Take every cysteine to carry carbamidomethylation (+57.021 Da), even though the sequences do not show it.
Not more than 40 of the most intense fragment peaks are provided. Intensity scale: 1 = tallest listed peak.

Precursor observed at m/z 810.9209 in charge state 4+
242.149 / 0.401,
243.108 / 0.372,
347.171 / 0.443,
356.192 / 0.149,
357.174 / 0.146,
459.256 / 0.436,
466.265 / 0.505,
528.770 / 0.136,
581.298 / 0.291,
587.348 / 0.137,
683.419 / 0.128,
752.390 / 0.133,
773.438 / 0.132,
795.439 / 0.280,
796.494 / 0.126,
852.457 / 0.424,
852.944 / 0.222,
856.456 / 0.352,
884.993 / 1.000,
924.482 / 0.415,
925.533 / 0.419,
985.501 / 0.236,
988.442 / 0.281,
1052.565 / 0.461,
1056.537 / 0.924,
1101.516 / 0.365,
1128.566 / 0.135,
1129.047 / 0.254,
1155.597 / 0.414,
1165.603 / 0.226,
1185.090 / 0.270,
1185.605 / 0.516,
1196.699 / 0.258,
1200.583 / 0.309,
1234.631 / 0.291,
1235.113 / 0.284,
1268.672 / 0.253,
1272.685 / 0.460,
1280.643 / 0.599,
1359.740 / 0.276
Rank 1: FAQAGANIVLN(deam)GRSEISQDLVAEFKDYGVK, 0.75; or FAQAGANIVLNGRSEISQ(deam)DLVAEFKDYGVK, 0.05; or another sequence or form, 0.20
Same sequence; the site is what is uncertain.
Observed mass: 3239.654 Da
Labelled peaks, assuming the first:
int GAN 243.108
b(3) 347.171
int GANI 356.192
int QDL 357.174
y(4) 466.265
y(9)(2+) 528.770
y(5) 581.298
y(7) 856.456
y(8) 985.501
y(9) 1056.537
b(22)(2+) 1128.566
y(10) 1155.597
y(21)(2+) 1185.090
y(22)(2+) 1234.631
y(11) 1268.672

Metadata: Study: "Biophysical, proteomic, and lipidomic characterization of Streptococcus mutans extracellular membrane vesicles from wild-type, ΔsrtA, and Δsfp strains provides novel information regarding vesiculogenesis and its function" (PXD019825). This one is from Streptococcus mutans serotype C. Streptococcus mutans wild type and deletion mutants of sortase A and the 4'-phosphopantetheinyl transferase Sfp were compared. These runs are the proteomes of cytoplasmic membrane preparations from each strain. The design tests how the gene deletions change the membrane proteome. The sample: material: cytoplasmic membrane; medium: Terleckyj defined medium; genotype: srtA deletion. For digestion, trypsin was used. Spectra from Q Exactive HF.